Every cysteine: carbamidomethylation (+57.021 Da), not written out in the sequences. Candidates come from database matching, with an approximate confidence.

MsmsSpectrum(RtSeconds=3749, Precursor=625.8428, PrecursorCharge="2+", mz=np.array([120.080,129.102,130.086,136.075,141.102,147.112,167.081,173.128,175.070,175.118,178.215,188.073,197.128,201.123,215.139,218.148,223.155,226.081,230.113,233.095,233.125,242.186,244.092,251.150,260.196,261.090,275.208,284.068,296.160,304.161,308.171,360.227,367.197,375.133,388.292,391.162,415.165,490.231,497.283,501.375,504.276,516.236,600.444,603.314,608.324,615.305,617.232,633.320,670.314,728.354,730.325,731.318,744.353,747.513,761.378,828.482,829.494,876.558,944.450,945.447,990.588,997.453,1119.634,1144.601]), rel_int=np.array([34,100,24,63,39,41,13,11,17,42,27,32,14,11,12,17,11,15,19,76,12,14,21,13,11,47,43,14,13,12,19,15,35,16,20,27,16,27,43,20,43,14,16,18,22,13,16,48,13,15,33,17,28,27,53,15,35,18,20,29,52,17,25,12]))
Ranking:
  MENEFVLIKK (prob. 99%)
Share of listed intensity explained: 35%
Bond coverage: 9 of 9
Taxon: Homo sapiens
Precursor neutral mass: 1249.671 Da
Specificity: one end was not made by the enzyme
Residues the ladder does not order: none
What each peak is:
m/z 120.080: imm F
m/z 129.102: y1-H2O+
m/z 130.086: y1-NH3+
m/z 147.112: y1+
m/z 233.095: a2+
m/z 261.090: b2+
m/z 275.208: y2+
m/z 360.227: int. FVL
m/z 375.133: b3+
m/z 388.292: y3+
m/z 391.162: int. NEF
m/z 490.231: int. NEFV
m/z 501.375: y4+
m/z 600.444: y5+
m/z 747.513: y6+
m/z 876.558: y7+
m/z 1119.634: y9+

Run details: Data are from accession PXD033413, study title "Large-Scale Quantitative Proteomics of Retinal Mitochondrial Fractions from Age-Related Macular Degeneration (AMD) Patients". The sample was obtained from Homo sapiens. The digest was prepared with trypsin. What were the spectra measured on? Orbitrap Fusion Lumos.